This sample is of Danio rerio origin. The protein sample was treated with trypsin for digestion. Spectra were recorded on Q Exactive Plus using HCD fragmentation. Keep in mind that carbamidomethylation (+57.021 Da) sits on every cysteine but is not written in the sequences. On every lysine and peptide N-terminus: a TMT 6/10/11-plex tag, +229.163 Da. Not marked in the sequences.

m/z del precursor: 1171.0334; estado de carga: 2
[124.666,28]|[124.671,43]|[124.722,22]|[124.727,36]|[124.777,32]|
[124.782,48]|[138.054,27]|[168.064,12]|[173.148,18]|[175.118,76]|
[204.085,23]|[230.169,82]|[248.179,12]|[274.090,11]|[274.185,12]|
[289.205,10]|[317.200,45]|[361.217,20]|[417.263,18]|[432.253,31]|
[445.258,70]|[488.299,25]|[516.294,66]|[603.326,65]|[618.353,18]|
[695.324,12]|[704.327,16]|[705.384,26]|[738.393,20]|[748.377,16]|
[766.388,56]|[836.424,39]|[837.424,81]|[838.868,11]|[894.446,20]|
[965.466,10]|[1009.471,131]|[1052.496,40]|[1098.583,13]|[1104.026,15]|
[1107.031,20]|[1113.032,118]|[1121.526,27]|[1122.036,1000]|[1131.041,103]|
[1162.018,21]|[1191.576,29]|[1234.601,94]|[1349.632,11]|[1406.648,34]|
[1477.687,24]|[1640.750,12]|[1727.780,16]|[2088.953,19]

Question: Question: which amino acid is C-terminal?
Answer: It is arginine (R).

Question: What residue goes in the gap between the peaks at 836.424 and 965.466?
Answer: Delta = 129.042; match: glutamate (E) (residue mass 129.043).

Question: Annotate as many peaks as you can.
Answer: y1 = 175.118, whole tag = 230.169, y2 = 274.185, a1 = 289.205, b1 = 317.200, y3 = 361.217, a2 = 417.263, y4 = 432.253, b2 = 445.258, a3 = 488.299, b3 = 516.294, b4 = 603.326, y6 = 618.353, y7 = 705.384, a5 = 738.393, b5-18 = 748.377, b5 = 766.388, y8 = 836.424, b6 = 837.424, b7 = 894.446, y9 = 965.466, b8 = 1009.471, y10 = 1052.496, y11-98 = 1121.526, precursor-98^2 = 1122.036, precursor-18^2 = 1162.018, b10-98 = 1191.576, y12-98 = 1234.601, y13-98 = 1349.632, y14-98 = 1406.648, y15-98 = 1477.687, y16-98 = 1640.750, y17-98 = 1727.780

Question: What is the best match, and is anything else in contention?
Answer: {"SQASYAGDLS[+79.9663]SEMSSVASVR": 0.98}